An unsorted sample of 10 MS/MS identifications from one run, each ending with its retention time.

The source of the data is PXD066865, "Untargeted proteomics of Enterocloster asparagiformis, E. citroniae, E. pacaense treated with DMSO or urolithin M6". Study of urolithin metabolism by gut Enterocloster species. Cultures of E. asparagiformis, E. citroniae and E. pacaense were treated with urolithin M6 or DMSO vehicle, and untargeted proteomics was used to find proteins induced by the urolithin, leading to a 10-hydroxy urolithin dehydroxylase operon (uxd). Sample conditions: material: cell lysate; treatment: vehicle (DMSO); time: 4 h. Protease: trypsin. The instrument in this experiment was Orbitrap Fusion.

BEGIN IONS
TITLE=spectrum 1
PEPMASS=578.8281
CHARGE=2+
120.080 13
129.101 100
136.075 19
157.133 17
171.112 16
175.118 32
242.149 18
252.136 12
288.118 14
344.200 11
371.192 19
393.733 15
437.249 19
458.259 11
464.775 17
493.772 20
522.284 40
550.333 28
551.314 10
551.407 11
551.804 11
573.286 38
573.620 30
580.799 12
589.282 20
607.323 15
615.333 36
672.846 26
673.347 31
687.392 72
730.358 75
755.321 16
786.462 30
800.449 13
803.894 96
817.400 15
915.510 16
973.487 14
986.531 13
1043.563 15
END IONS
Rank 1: LGAEVHIVYR
Est. probability: 99%
Other possibilities: none
Marked peaks: 136.075: immonium Y; 171.112: b2; 175.118: y1; 242.149: b3; 344.200: y5 2+; 371.192: b4; 393.733: y6 2+; 437.249: y3; 458.259: y7 2+; 493.772: y8 2+; 522.284: y9 2+; 550.333: y4; 607.323: b6; 687.392: y5; 786.462: y6; 915.510: y7; 986.531: y8; 1043.563: y9
Elution time: 68.0 minutes

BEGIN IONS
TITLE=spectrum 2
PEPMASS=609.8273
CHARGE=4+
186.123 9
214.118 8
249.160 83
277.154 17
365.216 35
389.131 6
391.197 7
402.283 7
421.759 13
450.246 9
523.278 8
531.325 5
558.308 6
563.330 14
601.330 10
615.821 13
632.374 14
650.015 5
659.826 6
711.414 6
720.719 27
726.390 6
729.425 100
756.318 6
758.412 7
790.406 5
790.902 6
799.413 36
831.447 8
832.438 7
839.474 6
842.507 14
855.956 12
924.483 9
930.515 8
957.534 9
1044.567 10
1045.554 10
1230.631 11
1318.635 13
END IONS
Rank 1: YINVVHLPNGVDASDLPTEVRK
Est. probability: 99%
Other possibilities: none
Marked peaks: 186.123: int. NV-CO; 214.118: int. NV; 249.160: a2; 277.154: b2; 365.216: y6 2+; 389.131: int. DASD; 391.197: b3; 402.283: y3; 421.759: y7 2+; 450.246: int. NVVH; 531.325: y4; 558.308: y10 2+; 615.821: y11 2+; 632.374: y5; 711.414: y6-H2O; 720.719: y20 3+; 726.390: b6; 729.425: y6; 758.412: y21 3+; 790.406: y15-H2O 2+; 790.902: y15-NH3 2+; 799.413: y15 2+; 839.474: b7; 842.507: y7; 855.956: y16 2+; 924.483: y17 2+; 957.534: y8; 1044.567: y9; 1230.631: y11
Elution time: 99.8 minutes

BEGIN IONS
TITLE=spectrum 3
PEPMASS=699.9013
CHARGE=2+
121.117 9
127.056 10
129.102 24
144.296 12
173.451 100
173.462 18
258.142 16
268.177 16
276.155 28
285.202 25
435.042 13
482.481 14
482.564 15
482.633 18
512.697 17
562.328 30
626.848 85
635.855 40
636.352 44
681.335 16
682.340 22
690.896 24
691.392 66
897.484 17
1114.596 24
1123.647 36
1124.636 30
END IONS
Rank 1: KRPEEKELLEK
Est. probability: 99%
Other possibilities: none
Marked peaks: 129.102: y1-H2O; 258.142: y2-H2O; 268.177: b2-NH3; 276.155: y2; 285.202: b2; 562.328: b9 2+; 626.848: b10 2+; 635.855: y10 2+; 636.352: y10 2+ 13C; 690.896: precursor-H2O 2+; 691.392: precursor-NH3 2+; 897.484: b7; 1114.596: y9; 1123.647: b9
Elution time: 33.5 minutes

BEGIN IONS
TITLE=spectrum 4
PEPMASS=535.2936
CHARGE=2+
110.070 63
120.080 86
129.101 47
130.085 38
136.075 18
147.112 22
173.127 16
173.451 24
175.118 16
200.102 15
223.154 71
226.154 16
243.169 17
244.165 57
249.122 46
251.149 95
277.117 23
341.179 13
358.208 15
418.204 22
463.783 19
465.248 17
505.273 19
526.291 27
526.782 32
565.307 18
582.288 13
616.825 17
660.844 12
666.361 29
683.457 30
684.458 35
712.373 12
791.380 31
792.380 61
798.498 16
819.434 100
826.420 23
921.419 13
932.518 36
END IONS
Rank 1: HLSNIFNPK
Est. probability: 99%
Other possibilities: none
Marked peaks: 110.070: immonium H; 120.080: immonium F; 129.101: y1-H2O; 130.085: y1-NH3; 147.112: y1; 223.154: a2; 226.154: y2-H2O; 244.165: y2; 251.149: b2; 341.179: y3-NH3; 358.208: y3; 505.273: y4; 526.291: precursor-H2O 2+; 526.782: precursor-NH3 2+; 565.307: b5; 712.373: b6; 819.434: y7; 826.420: b7; 932.518: y8
Elution time: 62.2 minutes

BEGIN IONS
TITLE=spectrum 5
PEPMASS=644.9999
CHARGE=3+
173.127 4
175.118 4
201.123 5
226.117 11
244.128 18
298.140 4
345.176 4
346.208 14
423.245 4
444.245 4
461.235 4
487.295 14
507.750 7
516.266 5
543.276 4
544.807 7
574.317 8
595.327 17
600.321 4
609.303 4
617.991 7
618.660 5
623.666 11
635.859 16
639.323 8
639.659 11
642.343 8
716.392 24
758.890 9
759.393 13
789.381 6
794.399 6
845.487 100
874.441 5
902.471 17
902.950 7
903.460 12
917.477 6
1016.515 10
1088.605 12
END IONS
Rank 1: KGEDIVM[Oxidation]KNWAAIDAGAK
Est. probability: 99%
Other possibilities: none
Marked peaks: 201.123: y2-NH3; 298.140: b3-NH3; 346.208: y4; 461.235: y5; 507.750: b9-NH3 2+; 516.266: b9 2+; 543.276: b5; 574.317: y6; 609.303: b10 2+; 623.666: precursor-CH4SO 3+; 639.323: precursor-NH3 3+; 639.659: precursor-NH3 3+ 13C; 642.343: b6; 716.392: y8; 789.381: b7; 794.399: b14 2+; 874.441: y16 2+; 902.471: y9; 902.950: y17 2+; 903.460: y17 2+ 13C; 917.477: b8; 1016.515: y10
Elution time: 77.5 minutes

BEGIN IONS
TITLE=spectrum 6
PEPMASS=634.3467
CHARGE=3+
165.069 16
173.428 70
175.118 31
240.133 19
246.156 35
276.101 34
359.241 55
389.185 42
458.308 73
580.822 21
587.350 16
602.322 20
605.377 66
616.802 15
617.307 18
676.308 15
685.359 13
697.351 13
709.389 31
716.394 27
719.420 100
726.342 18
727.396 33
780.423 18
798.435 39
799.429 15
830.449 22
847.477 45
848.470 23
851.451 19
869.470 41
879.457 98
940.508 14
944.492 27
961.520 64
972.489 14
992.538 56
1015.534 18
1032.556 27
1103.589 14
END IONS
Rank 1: EKVEAGIAAANQNFVLAR
Est. probability: 99%
Other possibilities: none
Marked peaks: 175.118: y1; 240.133: b2-H2O; 246.156: y2; 359.241: y3; 458.308: y4; 605.377: y5; 709.389: b7-H2O; 719.420: y6; 727.396: b7; 780.423: b8-H2O; 798.435: b8; 830.449: y7-NH3; 847.477: y7; 869.470: b9; 940.508: b10; 944.492: y8-NH3; 961.520: y8; 1015.534: y9-NH3; 1032.556: y9; 1103.589: y10
Elution time: 88.0 minutes

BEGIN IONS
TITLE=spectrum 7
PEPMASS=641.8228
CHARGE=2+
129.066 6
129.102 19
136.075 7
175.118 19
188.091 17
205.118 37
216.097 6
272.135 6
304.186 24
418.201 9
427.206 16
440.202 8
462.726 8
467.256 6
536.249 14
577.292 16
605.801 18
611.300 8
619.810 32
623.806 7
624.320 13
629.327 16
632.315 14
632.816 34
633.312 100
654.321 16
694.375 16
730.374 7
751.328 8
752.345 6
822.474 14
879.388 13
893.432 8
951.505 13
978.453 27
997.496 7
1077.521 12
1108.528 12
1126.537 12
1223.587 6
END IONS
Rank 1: RETLETYTNR
Est. probability: 99%
Other possibilities: none
Marked peaks: 136.075: immonium Y; 175.118: y1; 216.097: int. TN; 272.135: y2-NH3; 536.249: y4-NH3; 629.327: b5; 632.816: precursor-H2O 2+; 633.312: precursor-NH3 2+; 654.321: y5; 730.374: b6; 893.432: b7; 997.496: y8; 1108.528: b9; 1126.537: y9
Elution time: 45.7 minutes

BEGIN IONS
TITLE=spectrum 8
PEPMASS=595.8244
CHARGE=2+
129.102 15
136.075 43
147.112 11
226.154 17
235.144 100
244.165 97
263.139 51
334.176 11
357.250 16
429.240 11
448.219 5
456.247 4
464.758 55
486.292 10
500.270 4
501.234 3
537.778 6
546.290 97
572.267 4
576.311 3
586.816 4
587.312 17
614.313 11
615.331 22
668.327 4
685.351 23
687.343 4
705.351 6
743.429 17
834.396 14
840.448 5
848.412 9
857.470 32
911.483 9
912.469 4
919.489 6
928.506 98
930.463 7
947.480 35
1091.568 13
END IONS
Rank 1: VYANKEELPK
Est. probability: 99%
Other possibilities: none
Marked peaks: 129.102: y1-H2O; 136.075: immonium Y; 147.112: y1; 226.154: y2-H2O; 235.144: a2; 244.165: y2; 263.139: b2; 334.176: b3; 357.250: y3; 429.240: y7 2+; 448.219: b4; 456.247: y8-NH3 2+; 464.758: y8 2+; 486.292: y4; 500.270: int. KEEL; 537.778: y9-NH3 2+; 546.290: y9 2+; 576.311: b5; 586.816: precursor-H2O 2+; 587.312: precursor-NH3 2+; 615.331: y5; 687.343: b6-H2O; 705.351: b6; 743.429: y6; 834.396: b7; 840.448: y7-NH3; 857.470: y7; 911.483: y8-NH3; 919.489: a8; 928.506: y8; 930.463: b8-NH3; 947.480: b8; 1091.568: y9
Elution time: 42.6 minutes

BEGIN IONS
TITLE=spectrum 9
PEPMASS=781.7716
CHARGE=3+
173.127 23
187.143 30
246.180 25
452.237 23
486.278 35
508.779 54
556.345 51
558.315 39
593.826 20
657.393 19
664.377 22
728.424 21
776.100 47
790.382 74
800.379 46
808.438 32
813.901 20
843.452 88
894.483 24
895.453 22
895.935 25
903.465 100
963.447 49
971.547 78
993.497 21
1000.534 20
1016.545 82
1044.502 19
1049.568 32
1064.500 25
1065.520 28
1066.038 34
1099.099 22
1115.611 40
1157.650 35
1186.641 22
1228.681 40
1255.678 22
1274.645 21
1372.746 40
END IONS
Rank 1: RYANIGDIIVASVKDATPGGVVK
Est. probability: 99%
Other possibilities: none
Marked peaks: 173.127: y3 2+; 246.180: y2; 452.237: b8 2+; 486.278: y10 2+; 508.779: b9 2+; 556.345: y6; 558.315: b10 2+; 593.826: b11 2+; 657.393: y7; 664.377: y14 2+; 728.424: y8; 776.100: precursor-NH3 3+; 790.382: b7; 808.438: b15 2+; 843.452: y9; 894.483: b17 2+; 903.465: b8; 971.547: y10; 1016.545: b9; 1049.568: b21 2+; 1099.099: b22 2+; 1115.611: b10; 1157.650: y12; 1186.641: b11; 1228.681: y13; 1255.678: b12-H2O; 1372.746: b13
Elution time: 122.3 minutes

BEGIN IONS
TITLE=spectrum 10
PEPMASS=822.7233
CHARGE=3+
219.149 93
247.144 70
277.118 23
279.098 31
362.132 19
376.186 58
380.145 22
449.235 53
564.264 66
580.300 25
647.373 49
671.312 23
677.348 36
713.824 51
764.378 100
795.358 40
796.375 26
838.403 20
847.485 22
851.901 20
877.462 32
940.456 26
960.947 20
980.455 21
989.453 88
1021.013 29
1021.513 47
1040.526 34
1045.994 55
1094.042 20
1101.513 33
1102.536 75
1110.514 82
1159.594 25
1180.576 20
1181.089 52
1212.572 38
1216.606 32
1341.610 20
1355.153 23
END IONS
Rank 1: VFELGGHTFHEGDYISLDGSTGK
Est. probability: 99%
Other possibilities: none
Marked peaks: 219.149: a2; 247.144: b2; 277.118: int. FE; 279.098: int. DY; 376.186: b3; 449.235: y5; 564.264: y6; 671.312: y13 2+; 677.348: y7; 713.824: b13 2+; 764.378: y8; 795.358: b14 2+; 851.901: b15 2+; 877.462: y9; 960.947: y18 2+; 980.455: y19-H2O 2+; 989.453: y19 2+; 1040.526: y10; 1045.994: y20 2+; 1101.513: y21-H2O 2+; 1110.514: y21 2+; 1212.572: y12; 1341.610: y13
Elution time: 103.1 minutes